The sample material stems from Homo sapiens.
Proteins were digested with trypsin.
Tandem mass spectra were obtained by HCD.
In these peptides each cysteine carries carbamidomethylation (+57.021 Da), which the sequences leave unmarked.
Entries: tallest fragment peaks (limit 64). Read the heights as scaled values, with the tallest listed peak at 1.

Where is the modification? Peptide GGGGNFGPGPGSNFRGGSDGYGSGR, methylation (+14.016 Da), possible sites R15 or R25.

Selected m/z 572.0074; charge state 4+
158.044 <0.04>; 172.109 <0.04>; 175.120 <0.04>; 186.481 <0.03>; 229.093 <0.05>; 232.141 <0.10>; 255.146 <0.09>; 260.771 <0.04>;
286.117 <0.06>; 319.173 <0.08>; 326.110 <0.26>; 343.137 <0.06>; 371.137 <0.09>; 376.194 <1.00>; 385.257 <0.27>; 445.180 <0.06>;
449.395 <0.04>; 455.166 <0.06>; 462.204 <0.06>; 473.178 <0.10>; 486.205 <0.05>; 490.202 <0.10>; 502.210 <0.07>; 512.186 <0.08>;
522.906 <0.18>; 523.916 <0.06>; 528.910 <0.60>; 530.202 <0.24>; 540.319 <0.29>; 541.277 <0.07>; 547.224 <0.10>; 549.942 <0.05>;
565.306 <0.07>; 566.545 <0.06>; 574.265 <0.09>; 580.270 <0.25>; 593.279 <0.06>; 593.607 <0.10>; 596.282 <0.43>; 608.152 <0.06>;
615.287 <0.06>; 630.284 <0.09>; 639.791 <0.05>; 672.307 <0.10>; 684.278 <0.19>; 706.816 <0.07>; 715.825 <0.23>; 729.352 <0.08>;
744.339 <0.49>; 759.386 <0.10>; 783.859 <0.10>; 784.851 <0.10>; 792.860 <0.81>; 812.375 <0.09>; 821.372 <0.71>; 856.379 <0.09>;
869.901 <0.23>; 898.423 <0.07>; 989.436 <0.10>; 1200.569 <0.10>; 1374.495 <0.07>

y2 at 232.141, y4 at 376.194 and y6 at 596.282 can be explained by R15 but not by R25. Modified at R15: GGGGNFGPGPGSNFR[Methyl]GGSDGYGSGR.

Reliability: 0.99
Ions assigned: 175.120 (y1), 229.093 (b4), 232.141 (y2), 286.117 (internal GGGN), 319.173 (y3), 326.110 (b5-NH3), 343.137 (b5), 376.194 (y4), 473.178 (b6-NH3), 490.202 (b6), 528.910 (y16+++), 530.202 (b7-NH3), 547.224 (b7), 580.270 (y18+++), 596.282 (y6), 615.287 (y12++), 672.307 (y13++), 684.278 (b9-NH3), 706.816 (b16-H2O++), 715.825 (b16++), 744.339 (b17++), 783.859 (y16-H2O++), 792.860 (y16++), 812.375 (y17-H2O++), 821.372 (y17++), 869.901 (y18++), 898.423 (y19++)